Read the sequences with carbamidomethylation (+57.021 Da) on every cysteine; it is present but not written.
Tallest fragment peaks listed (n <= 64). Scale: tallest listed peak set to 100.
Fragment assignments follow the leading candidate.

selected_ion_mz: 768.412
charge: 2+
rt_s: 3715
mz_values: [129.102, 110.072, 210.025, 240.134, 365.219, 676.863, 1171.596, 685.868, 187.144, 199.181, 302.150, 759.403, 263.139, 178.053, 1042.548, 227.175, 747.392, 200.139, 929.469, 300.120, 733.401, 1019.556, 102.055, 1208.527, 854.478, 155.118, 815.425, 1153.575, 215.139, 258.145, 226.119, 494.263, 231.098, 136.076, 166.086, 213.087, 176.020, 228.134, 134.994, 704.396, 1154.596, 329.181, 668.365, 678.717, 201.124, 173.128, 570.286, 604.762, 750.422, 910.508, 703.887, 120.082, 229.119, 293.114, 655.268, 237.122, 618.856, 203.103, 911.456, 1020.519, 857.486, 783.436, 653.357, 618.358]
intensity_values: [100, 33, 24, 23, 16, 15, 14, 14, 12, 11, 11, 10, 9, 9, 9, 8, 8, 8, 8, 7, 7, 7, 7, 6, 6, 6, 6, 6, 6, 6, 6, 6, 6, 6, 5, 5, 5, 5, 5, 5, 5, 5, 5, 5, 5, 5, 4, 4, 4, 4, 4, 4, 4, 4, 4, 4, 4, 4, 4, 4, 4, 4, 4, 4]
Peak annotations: {"y1": 166.086, "y2": 237.122, "y3": 365.219, "y4": 494.263, "y9": 1019.556, "y12++": 653.357, "y13++": 703.887, "b2": 231.098, "b8": 815.425, "b9": 929.469, "b10": 1042.548, "b11": 1171.596, "b13++": 685.868, "b2-H2O": 213.087, "b3-H2O": 300.120, "b6-H2O": 570.286, "b9-H2O": 911.456, "b11-H2O": 1153.575, "b13-H2O++": 676.863, "a1": 102.055, "a2": 203.103, "p-H2O++": 759.403, "int. EKA": 329.181, "imm F": 120.082}
Possible identities: {"ETSAKANINIEKAF": "good, 90%"}
Mods: none
Elemental formula: C67H110N18O23
Protein: Ras-related protein Rab-10 (RAB10, P61026)
Residues: 150-163
Species: Homo sapiens
Precursor neutral mass: 1534.809 Da
Order taken from the database: S3-K5, A6-I8

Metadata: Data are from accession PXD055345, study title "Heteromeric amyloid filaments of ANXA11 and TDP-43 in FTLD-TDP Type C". The sample under study is from Homo sapiens. Enzymatic digestion was performed using chymotrypsin. Instrument: Q Exactive Plus, HCD.